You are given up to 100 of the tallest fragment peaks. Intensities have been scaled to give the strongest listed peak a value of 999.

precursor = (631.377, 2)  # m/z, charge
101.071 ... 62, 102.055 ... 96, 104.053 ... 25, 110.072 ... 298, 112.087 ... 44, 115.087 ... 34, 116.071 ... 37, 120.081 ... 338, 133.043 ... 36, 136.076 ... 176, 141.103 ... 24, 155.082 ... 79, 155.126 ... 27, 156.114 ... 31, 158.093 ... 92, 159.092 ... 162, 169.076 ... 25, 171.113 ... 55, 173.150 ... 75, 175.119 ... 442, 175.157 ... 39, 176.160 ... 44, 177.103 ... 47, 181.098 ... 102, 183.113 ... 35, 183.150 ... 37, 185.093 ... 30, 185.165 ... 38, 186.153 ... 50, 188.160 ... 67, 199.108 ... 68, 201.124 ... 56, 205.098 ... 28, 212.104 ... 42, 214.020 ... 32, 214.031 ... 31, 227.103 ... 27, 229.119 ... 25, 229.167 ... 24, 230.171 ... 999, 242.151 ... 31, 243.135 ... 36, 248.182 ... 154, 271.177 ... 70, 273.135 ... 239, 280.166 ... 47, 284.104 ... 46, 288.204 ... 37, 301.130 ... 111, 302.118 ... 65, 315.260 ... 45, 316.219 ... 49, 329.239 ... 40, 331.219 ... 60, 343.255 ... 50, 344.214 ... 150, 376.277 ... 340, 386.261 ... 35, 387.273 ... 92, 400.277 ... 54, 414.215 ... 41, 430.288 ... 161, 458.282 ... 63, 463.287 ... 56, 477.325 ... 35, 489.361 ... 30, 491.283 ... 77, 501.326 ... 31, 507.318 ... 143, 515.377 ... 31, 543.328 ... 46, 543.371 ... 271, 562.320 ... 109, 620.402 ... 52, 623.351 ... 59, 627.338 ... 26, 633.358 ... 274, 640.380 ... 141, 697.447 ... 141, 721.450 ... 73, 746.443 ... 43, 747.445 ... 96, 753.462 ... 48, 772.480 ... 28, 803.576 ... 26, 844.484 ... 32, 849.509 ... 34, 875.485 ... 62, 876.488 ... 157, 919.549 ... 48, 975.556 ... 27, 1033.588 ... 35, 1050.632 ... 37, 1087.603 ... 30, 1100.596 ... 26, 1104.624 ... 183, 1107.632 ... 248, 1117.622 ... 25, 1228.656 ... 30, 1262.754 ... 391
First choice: (tmt)-NFAALEVLR
Reliability: 99%
Other possibilities: n/a
Mods: a TMT 6/10/11-plex tag on the N-terminus; Elemental formula: C55[13C]4H97N14[15N]O15; Monoisotopic mass: 1260.7393 Da; Share of listed intensity explained: 33%; Bonds covered: 8 of 8; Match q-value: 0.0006; Protein: UDP-N-acetylhexosamine pyrophosphorylase-like protein 1 (UAP1L1, Q3KQV9); Taxon: Homo sapiens
Annotation:
175.119: y1
288.204: y2
387.273: y3
344.214: b1
491.283: b2
562.320: b3
633.358: b4
746.443: b5
875.485: b6
158.093: y1-NH3
271.177: y2-NH3
753.462: y7-H2O
316.219: a1
463.287: a2
102.055: imm. E
112.087: imm. R-NH3
120.081: imm. F
230.171: whole tag

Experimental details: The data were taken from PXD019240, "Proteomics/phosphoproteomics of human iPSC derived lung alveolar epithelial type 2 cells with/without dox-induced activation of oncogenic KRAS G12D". Taxon: Homo sapiens. The sample: strain: iPSC line with NKX2-1 GFP and SFTPC tdTomato reporters; material: iPSC-derived alveolar epithelial type 2 cells; genotype: doxycycline-inducible KRAS G12D in AAVS1; extract: whole proteome; tmt mix: doxycycline vs vehicle. The digesting enzyme was trypsin. MS instrument: Q Exactive HF-X. The software merged each recognised isotope cluster into one peak at charge 1.